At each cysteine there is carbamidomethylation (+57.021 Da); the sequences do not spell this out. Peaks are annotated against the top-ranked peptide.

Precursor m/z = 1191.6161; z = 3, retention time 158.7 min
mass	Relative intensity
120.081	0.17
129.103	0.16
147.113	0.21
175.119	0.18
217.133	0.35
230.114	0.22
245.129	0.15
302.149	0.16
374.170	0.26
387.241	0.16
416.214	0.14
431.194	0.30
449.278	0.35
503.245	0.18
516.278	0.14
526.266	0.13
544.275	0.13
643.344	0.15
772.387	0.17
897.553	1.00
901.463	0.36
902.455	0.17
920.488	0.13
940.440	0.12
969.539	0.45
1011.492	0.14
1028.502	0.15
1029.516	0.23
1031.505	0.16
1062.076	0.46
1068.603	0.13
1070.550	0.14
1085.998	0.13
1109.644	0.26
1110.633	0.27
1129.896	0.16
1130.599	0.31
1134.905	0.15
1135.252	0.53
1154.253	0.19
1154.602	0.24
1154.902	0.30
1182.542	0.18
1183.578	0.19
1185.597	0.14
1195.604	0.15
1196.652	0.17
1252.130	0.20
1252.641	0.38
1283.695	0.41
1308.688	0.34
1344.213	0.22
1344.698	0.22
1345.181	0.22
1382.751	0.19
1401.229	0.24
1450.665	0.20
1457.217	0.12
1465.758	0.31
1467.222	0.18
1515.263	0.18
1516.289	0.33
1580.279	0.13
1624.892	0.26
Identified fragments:
ion	m/z
imm F	120.081
y1-H2O	129.103
y1	147.113
int(PF-CO)	217.133
int(PF)	245.129
int(GPF)	302.149
int(PFE)	374.170
int(GPFE)	431.194
y8^2	449.278
a5	516.278
b5-H2O	526.266
b5	544.275
b6	643.344
b7	772.387
y8	897.553
y18^2	920.488
b9-NH3	940.440
y21^2	1062.076
b10	1070.550
y10	1109.644
y22^2	1130.599
y32^3	1134.905
precursor-H2O^3	1185.597
y11	1196.652
y24^2	1252.130
y24^2 13C	1252.641
y12	1283.695
y25^2	1308.688
y26^2	1344.213
y13	1382.751
y27^2	1401.229
y28-NH3^2	1457.217
y28^2	1465.758
y29^2	1515.263
Putative peptide: IGPFEVENALNEHPSVAESAVVSSPDPIRGEVVK
Certainty: good
PTMs: none
Error: +3.0 ppm
Explained intensity: 56%
Backbone bonds with an ion: 16 of 33
Measured neutral mass: 3571.826 Da
Order not fixed by the main ion series: I1-G2, P3-E5, N11-E12, P14-V16, A17-V21, P25-D26, P27-V33

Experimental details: Sample organism: Homo sapiens. Experimental condition: method: Q Exactive, LC-MS/MS. The protease here was trypsin. Fragmentation was carried out by HCD.